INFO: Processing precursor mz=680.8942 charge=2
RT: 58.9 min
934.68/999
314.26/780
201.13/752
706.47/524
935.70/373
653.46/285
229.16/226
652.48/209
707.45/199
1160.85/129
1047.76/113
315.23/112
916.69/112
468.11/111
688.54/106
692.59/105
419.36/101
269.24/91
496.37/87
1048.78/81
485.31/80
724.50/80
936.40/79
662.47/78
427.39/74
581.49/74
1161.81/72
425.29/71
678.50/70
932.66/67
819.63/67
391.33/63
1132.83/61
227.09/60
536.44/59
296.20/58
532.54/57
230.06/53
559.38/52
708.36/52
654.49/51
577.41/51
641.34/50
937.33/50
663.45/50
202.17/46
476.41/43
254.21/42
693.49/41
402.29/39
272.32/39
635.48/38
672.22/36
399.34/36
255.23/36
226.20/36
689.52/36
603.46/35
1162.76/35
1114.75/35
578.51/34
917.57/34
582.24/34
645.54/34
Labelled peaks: 229.16: y2+, 653.46: y6+, 724.50: y7+, 419.36: y8++, 934.68: y9+, 468.11: y9++, 1047.76: y10+, 1160.85: y11+, 201.13: b2+, 314.26: b3+, 427.39: b4+, 1132.83: b11+, 635.48: y6-H2O+, 819.63: y8-H2O+, 916.69: y9-H2O+, 296.20: b3-H2O+, 1114.75: b11-H2O+, 399.34: a4+, 496.37: a5+, 654.49: y6+ isotope, 917.57: y9-H2O+ isotope, 935.70: y9+ isotope, 1048.78: y10+ isotope, 1161.81: y11+ isotope
Leading candidate: TVLIPIAHGTEPL (prob. 99%)
PTMs: none | Mass error: -1.7 ppm | Bond coverage: 7 of 12 | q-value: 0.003 | Protein match: Protein DJ-1 homolog A (DJ1A, Q9FPF0) | Observed mass: 1359.774 Da | Specificity: one end was not made by the enzyme | Order taken from the database: T1-V2, H8-E11, P12-L13

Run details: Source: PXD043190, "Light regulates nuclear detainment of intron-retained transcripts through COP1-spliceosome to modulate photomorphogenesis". The material is from Arabidopsis thaliana. Conditions of this sample: genotype: DCS4 overexpression (Flag tag); treatment: immunoprecipitation bait DCS4 (Flag tag). The enzyme used for digestion was trypsin. Fragmentation: HCD; instrument: Orbitrap Fusion. Fragment masses are of low resolution, good to about 0.5 m/z.